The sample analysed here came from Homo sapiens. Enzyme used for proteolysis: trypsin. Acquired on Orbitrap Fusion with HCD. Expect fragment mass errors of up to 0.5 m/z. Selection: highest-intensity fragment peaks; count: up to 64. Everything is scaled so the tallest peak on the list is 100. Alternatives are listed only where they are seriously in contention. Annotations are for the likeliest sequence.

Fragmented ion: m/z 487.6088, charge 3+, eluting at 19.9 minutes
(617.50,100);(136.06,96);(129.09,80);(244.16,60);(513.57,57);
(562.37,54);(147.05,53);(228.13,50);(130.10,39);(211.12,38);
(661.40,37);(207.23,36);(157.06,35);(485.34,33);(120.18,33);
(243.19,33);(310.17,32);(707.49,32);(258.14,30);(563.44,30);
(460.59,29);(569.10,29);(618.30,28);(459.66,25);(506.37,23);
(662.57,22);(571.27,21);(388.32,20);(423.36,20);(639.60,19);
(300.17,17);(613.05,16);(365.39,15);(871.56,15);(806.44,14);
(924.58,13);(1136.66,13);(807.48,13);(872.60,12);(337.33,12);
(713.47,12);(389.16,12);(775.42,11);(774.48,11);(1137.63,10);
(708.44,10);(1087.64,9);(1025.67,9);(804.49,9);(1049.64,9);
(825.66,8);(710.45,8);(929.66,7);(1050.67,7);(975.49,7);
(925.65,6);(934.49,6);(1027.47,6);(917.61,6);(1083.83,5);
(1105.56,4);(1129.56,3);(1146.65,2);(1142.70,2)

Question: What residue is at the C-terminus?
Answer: K, lysine.

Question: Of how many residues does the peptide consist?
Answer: It contains 13 residues.

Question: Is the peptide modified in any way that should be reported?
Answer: No, nothing to report.

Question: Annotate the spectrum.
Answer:
y1: 147.05
y2: 310.17
y3: 423.36
y6: 707.49
y7: 806.44
y8: 934.49
y9: 1049.64
y10: 1136.66
y10^2+: 569.10
y11^2+: 617.50
b2: 228.13
y1-H2O: 129.09
y8-NH3: 917.61
b2-NH3: 211.12
imm. Y: 136.06
y6 isotope: 708.44
y9 isotope: 1050.67
y10 isotope: 1137.63

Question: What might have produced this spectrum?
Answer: VQPSDQVGKVIYK 0.99